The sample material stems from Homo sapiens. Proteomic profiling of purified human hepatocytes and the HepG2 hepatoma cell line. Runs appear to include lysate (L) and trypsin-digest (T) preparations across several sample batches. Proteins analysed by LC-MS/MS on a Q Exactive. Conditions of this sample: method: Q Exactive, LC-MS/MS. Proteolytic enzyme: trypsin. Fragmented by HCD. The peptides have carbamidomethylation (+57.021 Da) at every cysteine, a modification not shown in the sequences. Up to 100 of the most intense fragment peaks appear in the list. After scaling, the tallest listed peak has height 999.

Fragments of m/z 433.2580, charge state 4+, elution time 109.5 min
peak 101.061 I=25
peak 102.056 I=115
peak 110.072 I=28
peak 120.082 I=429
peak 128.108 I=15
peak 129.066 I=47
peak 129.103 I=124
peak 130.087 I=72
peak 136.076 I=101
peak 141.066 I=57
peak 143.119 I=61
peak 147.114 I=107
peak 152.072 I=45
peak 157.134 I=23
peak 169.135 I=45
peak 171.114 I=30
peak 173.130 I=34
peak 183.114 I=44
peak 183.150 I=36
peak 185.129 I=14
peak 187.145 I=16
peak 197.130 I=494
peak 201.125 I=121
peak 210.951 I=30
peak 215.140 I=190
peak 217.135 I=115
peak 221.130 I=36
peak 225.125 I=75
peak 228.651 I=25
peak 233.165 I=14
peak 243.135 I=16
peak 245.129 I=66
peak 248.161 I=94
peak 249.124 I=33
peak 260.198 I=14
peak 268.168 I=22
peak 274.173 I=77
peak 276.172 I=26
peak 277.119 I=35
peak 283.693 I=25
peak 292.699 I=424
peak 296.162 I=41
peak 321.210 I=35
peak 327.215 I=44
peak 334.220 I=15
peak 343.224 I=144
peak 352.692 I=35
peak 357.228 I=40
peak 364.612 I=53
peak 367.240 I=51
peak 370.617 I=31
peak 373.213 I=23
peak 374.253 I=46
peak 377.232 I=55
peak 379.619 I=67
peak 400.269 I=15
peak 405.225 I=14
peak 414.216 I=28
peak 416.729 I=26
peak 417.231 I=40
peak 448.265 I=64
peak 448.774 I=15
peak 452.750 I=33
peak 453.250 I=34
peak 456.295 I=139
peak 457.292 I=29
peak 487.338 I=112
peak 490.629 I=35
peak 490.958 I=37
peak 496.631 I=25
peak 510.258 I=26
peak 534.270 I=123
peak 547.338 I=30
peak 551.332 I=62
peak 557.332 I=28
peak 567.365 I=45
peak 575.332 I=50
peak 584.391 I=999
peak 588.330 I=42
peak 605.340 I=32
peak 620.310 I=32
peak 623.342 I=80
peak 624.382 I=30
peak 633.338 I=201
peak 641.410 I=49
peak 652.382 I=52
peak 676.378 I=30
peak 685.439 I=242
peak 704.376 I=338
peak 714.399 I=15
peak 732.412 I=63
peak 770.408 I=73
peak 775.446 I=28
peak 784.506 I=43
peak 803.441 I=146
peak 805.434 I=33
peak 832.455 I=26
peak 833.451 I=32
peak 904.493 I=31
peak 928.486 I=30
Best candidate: ELAVRTFEVTPIRAK
Reliability: 99%
PTMs: none
Chemical formula: C78H132N22O22
Error: +8.2 ppm
Bond coverage: 7 of 14
Source protein: Delta(14)-sterol reductase LBR (LBR, Q14739)
Protein positions: 191-205
Precursor neutral mass: 1729.003 Da
Stretches of unproven order: E1-L2, A3-E8, R13-A14
Assigned peaks:
y1 147.114
y3 374.253
y4 487.338
y5 584.391
y5²⁺ 292.699
y6 685.439
y6²⁺ 343.224
y7 784.506
y13³⁺ 496.631
b2 243.135
y1-H2O 129.103
y1-NH3 130.087
y2-NH3 201.125
y3-NH3 357.228
y5-NH3 567.365
y6-H2O²⁺ 334.220
b2-H2O 225.125
b3-H2O 296.162
b5-H2O 551.332
b5-H2O²⁺ 276.172
b6-H2O 652.382
b8-H2O 928.486
a1 102.056
a2 215.140
AV-CO internal 143.119
LA-CO internal 157.134
AV internal 171.114
LA internal 185.129
TF-CO internal 221.130
TF internal 249.124
FE internal 277.119
AVR internal 327.215
RTF internal 405.225
RTFE internal 534.270
Imm-F 120.082